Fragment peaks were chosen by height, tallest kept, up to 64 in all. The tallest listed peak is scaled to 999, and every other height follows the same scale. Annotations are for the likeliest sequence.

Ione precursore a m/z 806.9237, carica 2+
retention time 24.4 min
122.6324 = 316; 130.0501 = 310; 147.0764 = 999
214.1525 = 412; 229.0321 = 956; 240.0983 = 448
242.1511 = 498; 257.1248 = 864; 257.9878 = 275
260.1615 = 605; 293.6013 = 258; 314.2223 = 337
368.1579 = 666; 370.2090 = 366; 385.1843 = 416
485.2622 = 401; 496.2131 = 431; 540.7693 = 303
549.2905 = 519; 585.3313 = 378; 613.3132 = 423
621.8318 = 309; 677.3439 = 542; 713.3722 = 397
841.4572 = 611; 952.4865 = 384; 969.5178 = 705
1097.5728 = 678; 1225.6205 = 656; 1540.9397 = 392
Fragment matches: 130.05: y1-NH3, 147.08: y1, 242.15: y2-H2O, 257.12: internal QQ, 260.16: y2, 370.21: y3-H2O, 385.18: internal QQQ, 485.26: b8²⁺, 540.77: b9-NH3²⁺, 549.29: b9²⁺, 585.33: b5, 613.31: b10²⁺, 677.34: b11²⁺, 841.46: b7, 952.49: b8-NH3, 969.52: b8, 1097.57: b9, 1225.62: b10
Possible peptides:
- KSLQQQQQQQQLQ (0.99)
Modifications: none; Elemental formula: C66H113N23O24; Monoisotopic mass: 1611.8329 Da; Precursor mass error: -0.0 ppm; Share of listed intensity explained: 65%; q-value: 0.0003; Organism: Homo sapiens; Order not fixed by the main ion series: K1-Q5

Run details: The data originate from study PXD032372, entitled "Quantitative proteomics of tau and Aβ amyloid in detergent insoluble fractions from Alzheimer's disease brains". Organism: Homo sapiens. Sample conditions: material: frontal cortex; clinical group: Alzheimer's disease. Protease for the digest: Lys-N. Measured on Orbitrap Eclipse (HCD).